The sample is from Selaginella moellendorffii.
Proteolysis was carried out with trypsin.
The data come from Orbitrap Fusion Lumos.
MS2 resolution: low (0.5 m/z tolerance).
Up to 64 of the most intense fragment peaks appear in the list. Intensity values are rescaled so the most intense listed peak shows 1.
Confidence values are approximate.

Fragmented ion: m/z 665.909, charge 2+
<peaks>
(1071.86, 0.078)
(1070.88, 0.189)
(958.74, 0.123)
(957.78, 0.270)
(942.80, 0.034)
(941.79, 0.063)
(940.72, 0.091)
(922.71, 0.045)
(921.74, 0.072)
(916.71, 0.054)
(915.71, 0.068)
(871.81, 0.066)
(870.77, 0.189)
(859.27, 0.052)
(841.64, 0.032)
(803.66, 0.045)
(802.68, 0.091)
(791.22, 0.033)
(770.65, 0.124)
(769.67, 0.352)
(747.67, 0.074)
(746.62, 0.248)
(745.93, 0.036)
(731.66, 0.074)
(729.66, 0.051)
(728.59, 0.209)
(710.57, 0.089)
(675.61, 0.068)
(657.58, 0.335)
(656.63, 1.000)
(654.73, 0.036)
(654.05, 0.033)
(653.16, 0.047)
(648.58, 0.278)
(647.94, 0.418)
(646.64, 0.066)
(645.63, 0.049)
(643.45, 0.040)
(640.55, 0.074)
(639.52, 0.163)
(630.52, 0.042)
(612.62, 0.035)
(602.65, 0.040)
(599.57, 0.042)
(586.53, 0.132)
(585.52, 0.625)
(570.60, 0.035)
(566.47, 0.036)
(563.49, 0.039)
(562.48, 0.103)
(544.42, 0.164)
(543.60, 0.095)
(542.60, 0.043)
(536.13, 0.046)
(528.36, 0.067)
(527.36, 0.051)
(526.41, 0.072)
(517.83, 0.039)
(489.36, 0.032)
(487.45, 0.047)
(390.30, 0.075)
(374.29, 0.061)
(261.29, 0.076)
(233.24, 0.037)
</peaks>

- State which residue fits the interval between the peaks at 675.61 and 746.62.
  A gap of 71.01 fits alanine (A), residue mass 71.04.

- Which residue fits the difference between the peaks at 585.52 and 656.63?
  Spacing 71.11 -> alanine (A), residue mass 71.04.

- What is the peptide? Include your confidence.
    LFLSTLAPVLTR (confidence 0.99)

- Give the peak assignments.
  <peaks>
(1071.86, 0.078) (y10 M+1)
(1070.88, 0.189) (y10)
(958.74, 0.123) (y9 M+1)
(957.78, 0.270) (y9)
(942.80, 0.034) (unknown)
(941.79, 0.063) (y9-NH3 M+1)
(940.72, 0.091) (y9-NH3)
(922.71, 0.045) (unknown)
(921.74, 0.072) (unknown)
(916.71, 0.054) (unknown)
(915.71, 0.068) (unknown)
(871.81, 0.066) (y8 M+1)
(870.77, 0.189) (y8)
(859.27, 0.052) (unknown)
(841.64, 0.032) (unknown)
(803.66, 0.045) (unknown)
(802.68, 0.091) (unknown)
(791.22, 0.033) (unknown)
(770.65, 0.124) (y7 M+1)
(769.67, 0.352) (y7)
(747.67, 0.074) (b7 M+1)
(746.62, 0.248) (b7)
(745.93, 0.036) (unknown)
(731.66, 0.074) (unknown)
(729.66, 0.051) (b7-H2O M+1)
(728.59, 0.209) (b7-H2O)
(710.57, 0.089) (unknown)
(675.61, 0.068) (b6)
(657.58, 0.335) (unknown)
(656.63, 1.000) (y6)
(654.73, 0.036) (unknown)
(654.05, 0.033) (unknown)
(653.16, 0.047) (unknown)
(648.58, 0.278) (unknown)
(647.94, 0.418) (unknown)
(646.64, 0.066) (unknown)
(645.63, 0.049) (unknown)
(643.45, 0.040) (unknown)
(640.55, 0.074) (y6-NH3 M+1)
(639.52, 0.163) (y6-NH3)
(630.52, 0.042) (unknown)
(612.62, 0.035) (unknown)
(602.65, 0.040) (unknown)
(599.57, 0.042) (unknown)
(586.53, 0.132) (y5 M+1)
(585.52, 0.625) (y5)
(570.60, 0.035) (unknown)
(566.47, 0.036) (unknown)
(563.49, 0.039) (b5 M+1)
(562.48, 0.103) (b5)
(544.42, 0.164) (b5-H2O)
(543.60, 0.095) (unknown)
(542.60, 0.043) (unknown)
(536.13, 0.046) (y10++)
(528.36, 0.067) (unknown)
(527.36, 0.051) (unknown)
(526.41, 0.072) (unknown)
(517.83, 0.039) (unknown)
(489.36, 0.032) (unknown)
(487.45, 0.047) (unknown)
(390.30, 0.075) (unknown)
(374.29, 0.061) (unknown)
(261.29, 0.076) (b2)
(233.24, 0.037) (a2)
</peaks>

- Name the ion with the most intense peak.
  At m/z 656.63: y6, corresponding to the last 6 residues (APVLTR), charge 1+.

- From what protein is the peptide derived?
  HECT-type E3 ubiquitin transferase (UPL1-1, D8T159), residues 1612 to 1623 (not unique: other genes encoding it, 1).

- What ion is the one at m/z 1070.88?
  m/z 1070.88 = y10; the last 10 residues (LSTLAPVLTR), charge 1+.

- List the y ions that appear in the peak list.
  y5, y6, y7, y8, y9 and y10.